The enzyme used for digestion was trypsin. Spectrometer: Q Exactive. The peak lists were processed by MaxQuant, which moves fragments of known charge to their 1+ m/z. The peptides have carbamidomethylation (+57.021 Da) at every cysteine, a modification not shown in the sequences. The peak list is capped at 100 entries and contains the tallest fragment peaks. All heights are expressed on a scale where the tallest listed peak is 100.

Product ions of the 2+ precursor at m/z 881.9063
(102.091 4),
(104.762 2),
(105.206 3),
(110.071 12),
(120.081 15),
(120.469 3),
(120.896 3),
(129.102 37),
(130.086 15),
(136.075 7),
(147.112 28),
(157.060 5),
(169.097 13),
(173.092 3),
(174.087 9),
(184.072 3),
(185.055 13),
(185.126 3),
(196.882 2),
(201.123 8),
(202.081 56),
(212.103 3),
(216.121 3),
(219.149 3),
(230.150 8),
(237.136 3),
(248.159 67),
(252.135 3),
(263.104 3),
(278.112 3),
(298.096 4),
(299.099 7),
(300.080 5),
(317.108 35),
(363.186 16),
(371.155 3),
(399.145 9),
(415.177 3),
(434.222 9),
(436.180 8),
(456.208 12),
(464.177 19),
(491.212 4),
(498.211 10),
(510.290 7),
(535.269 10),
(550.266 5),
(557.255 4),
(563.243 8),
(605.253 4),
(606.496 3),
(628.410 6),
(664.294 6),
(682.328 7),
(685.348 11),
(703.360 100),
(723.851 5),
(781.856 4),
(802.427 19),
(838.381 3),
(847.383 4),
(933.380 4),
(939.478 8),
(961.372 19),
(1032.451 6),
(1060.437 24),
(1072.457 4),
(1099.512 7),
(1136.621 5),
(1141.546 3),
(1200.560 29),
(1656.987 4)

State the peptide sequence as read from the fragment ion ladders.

Precursor m/z = 881.9063, charge = 2+, neutral mass = 1761.798 Da.

Beginning at water plus a proton (19.018), read the y ions from the C-terminus:
y1 147.112: +128.094 = K
y2 248.159: +101.047 = T
y3 363.186: +115.027 = D
y4 434.222: +71.036 = A
y5 535.269: +101.047 = T
y7 703.360: +168.091 = a gap (could be A + P, in either order)
y8 802.427: +99.067 = V
y9 939.478: +137.051 = H
y10 1099.512: +160.034 = C(+57.02)
y11 1200.560: +101.048 = T
Mass difference, last y ion to MH+: 562.25 = a gap, not read here

Take a proton (1.007) as the start and read the b series from the N-terminus:
b2 202.081: +201.074 = a gap (could be N + S, in either order)
b3 317.108: +115.027 = D
b4 464.177: +147.069 = F
b5 563.243: +99.066 = V
b6 664.294: +101.051 = T
b8 961.372: +297.078 = a gap (could be C(+57.02) + H, in either order)
b9 1060.437: +99.065 = V

What the steps support is <201.074>DFVTCHV<168.091>TADTK; they leave the rest open.

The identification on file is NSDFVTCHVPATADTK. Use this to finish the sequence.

NS accounts for the 201.074 gap (calc. 201.075).
PA accounts for the 168.091 gap (calc. 168.090).
Peptide mass: 1761.799 Da (calculated).

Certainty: 0.99
Marked peaks: 703.36 y7+, 248.16 y2+, 202.08 b2+, 129.10 y1-H2O+, 317.11 b3+, 1200.56 y11+, 147.11 y1+, 1060.44 b9+, 464.18 b4+, 961.37 b8+, 802.43 y8+, 363.19 y3+, 130.09 y1-NH3+, 120.08 imm. F, 169.10 int(PA), 185.06 b2-NH3+, 110.07 imm. H, 456.21 int(PATAD), 685.35 y7-H2O+, 535.27 y5+, 498.21 int(VTCH), 174.09 a2+, 434.22 y4+, 399.15 int(TCH), 201.12 int(VT), 939.48 y9+, 563.24 b5+, 436.18 a4+, 230.15 y2-H2O+, 299.10 b3-H2O+, 1099.51 y10+, 1032.45 a9+, 664.29 b6+, 300.08 b3-NH3+, 550.27 y10++, 723.85 y13++, 298.10 int(CH), 557.26 int(PATADT), 933.38 a8+, 184.07 b2-H2O+, 173.09 int(AT)